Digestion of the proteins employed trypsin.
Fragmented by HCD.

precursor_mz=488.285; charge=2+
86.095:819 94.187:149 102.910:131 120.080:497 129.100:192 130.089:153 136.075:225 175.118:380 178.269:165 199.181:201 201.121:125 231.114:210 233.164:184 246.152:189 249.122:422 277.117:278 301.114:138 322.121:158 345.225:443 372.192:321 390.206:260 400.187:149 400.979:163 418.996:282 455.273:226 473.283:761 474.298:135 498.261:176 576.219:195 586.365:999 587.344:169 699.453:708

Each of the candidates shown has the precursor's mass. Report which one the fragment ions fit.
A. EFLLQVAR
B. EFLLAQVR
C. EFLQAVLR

A: EFLLQVAR. Matched b and y ions stand at 8 for A, 6 for B and 5 for C.

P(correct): 0.99
Marked peaks: y1 = 175.12, y2 = 246.15, y3 = 345.23, y4 = 473.28, y5 = 586.37, y6 = 699.45, b2 = 277.12, b3 = 390.21, y4-H2O = 455.27, b3-H2O = 372.19, a2 = 249.12, L/I immonium = 86.10, F immonium = 120.08